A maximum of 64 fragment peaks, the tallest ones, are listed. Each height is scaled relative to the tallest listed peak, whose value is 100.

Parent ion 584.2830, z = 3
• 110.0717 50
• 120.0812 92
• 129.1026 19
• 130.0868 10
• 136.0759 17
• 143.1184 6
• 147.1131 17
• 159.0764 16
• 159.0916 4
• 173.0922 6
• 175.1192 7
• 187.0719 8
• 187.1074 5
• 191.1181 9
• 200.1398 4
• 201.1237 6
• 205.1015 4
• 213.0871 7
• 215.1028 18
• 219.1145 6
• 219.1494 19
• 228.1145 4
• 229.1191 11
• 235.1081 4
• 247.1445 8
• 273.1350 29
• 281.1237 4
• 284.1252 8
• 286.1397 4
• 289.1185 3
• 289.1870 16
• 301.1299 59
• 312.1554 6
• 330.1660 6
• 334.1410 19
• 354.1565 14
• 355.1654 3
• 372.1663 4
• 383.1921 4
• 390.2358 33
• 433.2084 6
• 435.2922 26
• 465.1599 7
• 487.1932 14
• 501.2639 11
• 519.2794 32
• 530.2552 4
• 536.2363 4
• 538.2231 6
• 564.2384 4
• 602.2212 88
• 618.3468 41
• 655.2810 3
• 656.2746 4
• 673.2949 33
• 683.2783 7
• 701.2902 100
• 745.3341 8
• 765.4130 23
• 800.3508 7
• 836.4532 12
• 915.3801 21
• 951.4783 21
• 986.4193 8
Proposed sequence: HYADDVVDAFVETAAK
Estimated probability: 0.99
Molecular formula: C78H115N19O27
Calculated mass: 1749.8210 Da
Intensity explained: 89%
Bond coverage: 13 of 15
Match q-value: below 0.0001
From protein: Oxaloacetate decarboxylase alpha chain (oadA, A0A0B7GW12)
Stretches of unproven order: H1-Y2
Interpreted peaks: b6 701.2902, imm(F) 120.0812, b5 602.2212, b2 301.1299, imm(H) 110.0717, y6 618.3468, a6 673.2949, y4 390.2358, y5 519.2794, a2 273.1350, y7 765.4130, y9 951.4783, b8 915.3801, internal FV-CO 219.1494, y1-H2O 129.1026, internal DAF 334.1410, internal DV 215.1028, y1 147.1131, imm(Y) 136.0759, y3 289.1870, internal AD-CO 159.0764, b4 487.1932, b3-H2O 354.1565, y8 836.4532, internal VE 229.1191, y5-H2O 501.2639, y1-NH3 130.0868, internal AF-CO 191.1181, b9 986.4193, internal FV 247.1445, internal AD 187.0719, internal YADD 465.1599, b6-H2O 683.2783, b7 800.3508, internal VET 330.1660, internal VDAF 433.2084, y2-NH3 201.1237, internal AF 219.1145, internal VET-H2O 312.1554, internal TA 173.0922, y4-NH3²⁺ 187.1074, b3 372.1663, y2-H2O 200.1398, internal YA 235.1081, internal VDA 286.1397

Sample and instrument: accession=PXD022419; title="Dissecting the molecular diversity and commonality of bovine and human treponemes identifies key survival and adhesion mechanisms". Conditions of this sample: material: cell pellet. Digested with trypsin. Instrument: Q Exactive.